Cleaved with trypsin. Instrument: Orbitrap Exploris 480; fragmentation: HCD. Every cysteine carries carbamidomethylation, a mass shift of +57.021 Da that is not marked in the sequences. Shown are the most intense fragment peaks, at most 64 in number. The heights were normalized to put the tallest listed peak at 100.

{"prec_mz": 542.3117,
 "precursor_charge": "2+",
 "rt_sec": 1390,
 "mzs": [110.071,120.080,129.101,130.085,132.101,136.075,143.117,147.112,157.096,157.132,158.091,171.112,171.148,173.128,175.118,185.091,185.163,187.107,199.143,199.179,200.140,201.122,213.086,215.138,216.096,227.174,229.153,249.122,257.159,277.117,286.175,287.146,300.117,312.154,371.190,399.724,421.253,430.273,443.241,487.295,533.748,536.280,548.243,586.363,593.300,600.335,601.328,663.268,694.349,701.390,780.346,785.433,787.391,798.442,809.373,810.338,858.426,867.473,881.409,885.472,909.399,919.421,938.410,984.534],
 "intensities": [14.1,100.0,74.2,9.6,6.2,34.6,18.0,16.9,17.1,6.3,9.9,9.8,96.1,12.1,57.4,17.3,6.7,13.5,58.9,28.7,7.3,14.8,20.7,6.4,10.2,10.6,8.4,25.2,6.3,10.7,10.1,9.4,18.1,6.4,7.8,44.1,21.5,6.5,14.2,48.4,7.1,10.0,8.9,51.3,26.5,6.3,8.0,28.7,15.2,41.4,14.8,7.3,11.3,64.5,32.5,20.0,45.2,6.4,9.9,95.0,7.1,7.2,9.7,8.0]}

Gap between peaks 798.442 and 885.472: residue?
Peak-to-peak difference 87.030; matches serine (S), residue mass 87.032.

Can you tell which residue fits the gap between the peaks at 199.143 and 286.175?
The distance between the peaks is 87.032, which fits the residue mass of serine (S), 87.032.

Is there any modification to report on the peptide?
No modification to report.

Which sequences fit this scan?
VVSPDVGGVVR, probability 0.99

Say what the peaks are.
129.101 is int(VG-28), 157.096 is int(VG), 158.091 is y1-17, 171.148 is a2, 175.118 is y1, 185.091 is int(SP), 187.107 is int(VS), 199.143 is b2, 213.086 is int(PD), 257.159 is y2-17, 286.175 is b3, 300.117 is int(SPD), 312.154 is int(PDV), 399.724 is y8^2, 430.273 is y4, 443.241 is y9^2, 487.295 is y5, 586.363 is y6, 701.390 is y7, 798.442 is y8, 885.472 is y9, 984.534 is y10

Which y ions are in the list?
y1, y4, y5, y6, y7, y8, y9 and y10.